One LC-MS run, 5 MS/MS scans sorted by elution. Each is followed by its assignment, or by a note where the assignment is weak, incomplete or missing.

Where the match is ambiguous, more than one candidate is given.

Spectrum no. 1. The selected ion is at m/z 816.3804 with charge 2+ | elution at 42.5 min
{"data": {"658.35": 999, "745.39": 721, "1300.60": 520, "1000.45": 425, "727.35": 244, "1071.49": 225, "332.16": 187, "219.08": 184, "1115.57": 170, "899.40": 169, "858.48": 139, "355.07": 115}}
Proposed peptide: M(+15.99)ALTGAATGN(+0.98)SSSHGPR
Reliability: very likely, 90%
PTMs: oxidation on M1 and deamidation on N10
Molecular formula: C64H106N22O26S
Precursor mass error: +5.7 ppm
Bonds covered: 6 of 16
Peaks accounted for: 219.08 b(2) | 332.16 b(3) | 727.35 y(7) | 899.40 y(9) | 1000.45 y(10) | 1071.49 y(11) | 1300.60 y(14)

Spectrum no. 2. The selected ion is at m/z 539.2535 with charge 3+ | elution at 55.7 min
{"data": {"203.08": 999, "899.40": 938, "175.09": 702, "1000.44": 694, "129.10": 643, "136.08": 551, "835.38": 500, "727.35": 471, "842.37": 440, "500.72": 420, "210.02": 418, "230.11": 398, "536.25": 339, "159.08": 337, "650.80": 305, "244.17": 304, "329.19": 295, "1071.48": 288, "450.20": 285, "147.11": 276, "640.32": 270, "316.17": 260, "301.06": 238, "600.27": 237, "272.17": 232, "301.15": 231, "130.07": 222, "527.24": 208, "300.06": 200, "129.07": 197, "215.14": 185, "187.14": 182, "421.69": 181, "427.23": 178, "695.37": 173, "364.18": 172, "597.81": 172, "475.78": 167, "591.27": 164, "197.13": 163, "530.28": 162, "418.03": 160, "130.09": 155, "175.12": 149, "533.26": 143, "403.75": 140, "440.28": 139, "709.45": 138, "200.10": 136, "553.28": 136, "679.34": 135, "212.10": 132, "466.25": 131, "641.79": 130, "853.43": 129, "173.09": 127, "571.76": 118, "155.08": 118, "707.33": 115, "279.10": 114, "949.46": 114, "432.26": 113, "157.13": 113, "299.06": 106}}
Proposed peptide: MALTGAATGN(+0.98)SSSHGPR
Reliability: near certain, 99%
PTMs: deamidation on N10
Molecular formula: C64H106N22O25S
Precursor mass error: -2.1 ppm
Bonds covered: 15 of 16
Peaks accounted for: 129.07 int. GA | 155.08 int. GP | 159.08 int. TG | 173.09 int. AT | 175.09 a(2) | 175.12 y(1) | 187.14 int. LT-CO | 197.13 int. LT-H2O | 200.10 int. GAA | 203.08 b(2) | 212.10 int. TGA-H2O | 215.14 int. LT | 230.11 int. TGA | 272.17 y(2) | 301.15 int. TGAA | 316.17 b(3) | 329.19 y(3) | 364.18 y(7)²⁺ | 421.69 y(8)²⁺ | 450.20 y(9)²⁺ | 466.25 y(4) | 500.72 y(10)²⁺ | 527.24 y(11)-H2O²⁺ | 536.25 y(11)²⁺ | 553.28 y(5) | 571.76 y(12)²⁺ | 591.27 y(13)-H2O²⁺ | 600.27 y(13)²⁺ | 640.32 y(6) | 641.79 y(14)-H2O²⁺ | 650.80 y(14)²⁺ | 707.33 y(15)²⁺ | 727.35 y(7) | 842.37 y(8) | 899.40 y(9) | 1000.44 y(10) | 1071.48 y(11)

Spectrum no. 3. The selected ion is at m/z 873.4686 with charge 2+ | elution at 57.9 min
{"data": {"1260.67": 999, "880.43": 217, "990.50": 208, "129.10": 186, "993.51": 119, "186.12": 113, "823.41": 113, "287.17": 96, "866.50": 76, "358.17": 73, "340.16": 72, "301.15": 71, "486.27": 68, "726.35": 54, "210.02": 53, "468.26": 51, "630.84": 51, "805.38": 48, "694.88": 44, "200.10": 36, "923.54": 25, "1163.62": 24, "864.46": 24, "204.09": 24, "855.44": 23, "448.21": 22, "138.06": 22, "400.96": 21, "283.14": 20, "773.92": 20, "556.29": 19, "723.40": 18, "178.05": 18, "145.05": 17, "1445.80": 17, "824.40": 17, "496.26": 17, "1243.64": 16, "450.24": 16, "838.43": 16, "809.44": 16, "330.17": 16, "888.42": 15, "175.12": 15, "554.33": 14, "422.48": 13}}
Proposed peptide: AGATGKPGLLGPP(+15.99)GPP(+15.99)GGGR
Reliability: likely, 70%
Peaks accounted for: 175.12 y(1) | 186.12 int. GK | 200.10 b(3) | 283.14 b(4)-H2O | 287.17 int. TGK | 301.15 b(4) | 330.17 a(5) | 340.16 b(5)-H2O | 358.17 b(5) | 468.26 b(6)-H2O | 486.27 b(6) | 556.29 y(6) | 630.84 y(14)²⁺ | 694.88 y(15)²⁺ | 723.40 y(16)²⁺ | 726.35 y(8) | 773.92 y(17)²⁺ | 809.44 y(18)²⁺ | 823.41 y(9) | 864.46 p-H2O²⁺ | 866.50 b(10) | 880.43 y(10) | 923.54 b(11) | 993.51 y(11) | 1163.62 y(13) | 1243.64 y(14)-NH3 | 1260.67 y(14) | 1445.80 y(16)

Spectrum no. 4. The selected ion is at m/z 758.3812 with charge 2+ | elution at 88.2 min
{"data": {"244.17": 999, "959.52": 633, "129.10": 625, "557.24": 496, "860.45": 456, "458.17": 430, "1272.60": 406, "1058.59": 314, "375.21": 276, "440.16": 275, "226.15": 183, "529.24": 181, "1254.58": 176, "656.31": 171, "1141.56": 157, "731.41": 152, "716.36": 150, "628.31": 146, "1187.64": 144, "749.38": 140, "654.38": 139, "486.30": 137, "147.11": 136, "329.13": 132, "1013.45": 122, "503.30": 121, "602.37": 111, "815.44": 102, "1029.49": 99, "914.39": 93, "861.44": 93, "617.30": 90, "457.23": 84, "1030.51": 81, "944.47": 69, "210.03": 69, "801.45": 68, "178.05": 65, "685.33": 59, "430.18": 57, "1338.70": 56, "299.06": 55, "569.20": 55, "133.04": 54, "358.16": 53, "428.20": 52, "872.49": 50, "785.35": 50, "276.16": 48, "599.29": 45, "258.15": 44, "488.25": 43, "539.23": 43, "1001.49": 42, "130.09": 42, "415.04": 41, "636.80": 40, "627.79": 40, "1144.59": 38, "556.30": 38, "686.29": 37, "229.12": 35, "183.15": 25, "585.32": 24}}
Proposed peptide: C(+39.99)GKEVVEEVKMPK
Reliability: likely, 70%
Peaks accounted for: 129.10 y(1)-H2O | 130.09 y(1)-NH3 | 147.11 y(1) | 226.15 y(2)-H2O | 229.12 int. EV | 244.17 y(2) | 258.15 int. KE | 329.13 b(3) | 358.16 int. VEE | 375.21 y(3) | 430.18 a(4) | 440.16 b(4)-H2O | 457.23 int. EVVE | 458.17 b(4) | 488.25 int. EVKM | 503.30 y(4) | 529.24 a(5) | 539.23 b(5)-H2O | 557.24 b(5) | 585.32 y(10)-H2O²⁺ | 602.37 y(5) | 627.79 b(11)-H2O²⁺ | 628.31 a(6) | 636.80 b(11)²⁺ | 656.31 b(6) | 685.33 b(12)²⁺ | 731.41 y(6) | 749.38 p-H2O²⁺ | 785.35 b(7) | 860.45 y(7) | 914.39 b(8) | 959.52 y(8) | 1013.45 b(9) | 1058.59 y(9) | 1141.56 b(10) | 1187.64 y(10) | 1254.58 b(11)-H2O | 1272.60 b(11)

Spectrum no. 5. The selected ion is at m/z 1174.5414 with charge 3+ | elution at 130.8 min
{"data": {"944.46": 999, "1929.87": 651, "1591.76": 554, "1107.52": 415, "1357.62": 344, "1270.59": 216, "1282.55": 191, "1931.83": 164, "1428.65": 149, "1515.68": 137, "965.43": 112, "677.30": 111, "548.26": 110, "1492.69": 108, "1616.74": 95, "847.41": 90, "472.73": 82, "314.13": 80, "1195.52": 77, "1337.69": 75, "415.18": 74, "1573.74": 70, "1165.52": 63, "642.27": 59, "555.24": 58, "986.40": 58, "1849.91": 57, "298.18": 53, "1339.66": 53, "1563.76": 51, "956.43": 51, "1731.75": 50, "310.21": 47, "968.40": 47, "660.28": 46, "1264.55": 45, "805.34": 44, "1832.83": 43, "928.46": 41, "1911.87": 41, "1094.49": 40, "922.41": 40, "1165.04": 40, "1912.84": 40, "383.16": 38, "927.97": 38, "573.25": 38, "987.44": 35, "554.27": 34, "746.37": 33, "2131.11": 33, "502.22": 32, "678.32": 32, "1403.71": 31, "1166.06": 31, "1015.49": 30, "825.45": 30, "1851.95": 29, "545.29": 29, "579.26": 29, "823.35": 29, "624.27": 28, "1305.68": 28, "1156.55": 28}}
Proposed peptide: GMKFN(+0.98)GTGQC(+57.02)LSPLVPTDTSASYYPGIEGC(+57.02)GVR picked at isotope +1
Reliability: very likely, 90%
PTMs: deamidation on N5, carbamidomethylation on C10 and carbamidomethylation on C30
Molecular formula: C151H234N40O51S3
Bonds covered: 17 of 32
Peaks accounted for: 298.18 int. LSP | 310.21 int. PLV | 314.13 int. PTD | 415.18 int. PTDT | 472.73 y(9)²⁺ | 502.22 int. PTDTS | 548.26 y(5) | 554.27 y(10)²⁺ | 573.25 int. PTDTSA | 579.26 b(5) | 660.28 y(6)-NH3 | 677.30 y(6) | 847.41 y(8) | 922.41 b(9) | 944.46 y(9) | 956.43 y(18)-H2O²⁺ | 965.43 y(18)²⁺ | 1107.52 y(10) | 1195.52 b(11) | 1264.55 b(12)-H2O | 1270.59 y(11) | 1282.55 b(12) | 1357.62 y(12) | 1428.65 y(13) | 1492.69 b(14) | 1515.68 y(14) | 1563.76 a(15) | 1573.74 b(15)-H2O | 1591.76 b(15) | 1616.74 y(15) | 1731.75 y(16) | 1912.84 y(18)-NH3 | 1929.87 y(18)

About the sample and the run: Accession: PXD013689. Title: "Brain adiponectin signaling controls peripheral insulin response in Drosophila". The sample was prepared from Drosophila melanogaster. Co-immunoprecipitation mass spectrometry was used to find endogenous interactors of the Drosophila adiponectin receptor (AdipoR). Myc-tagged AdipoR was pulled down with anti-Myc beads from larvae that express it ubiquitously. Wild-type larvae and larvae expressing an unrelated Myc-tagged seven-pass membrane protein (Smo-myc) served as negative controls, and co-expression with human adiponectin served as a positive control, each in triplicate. Sample details: material: whole larvae lysate; extract: anti-Myc immunoprecipitation. Digestion of the proteins employed trypsin. For these measurements the instrument was Q Exactive.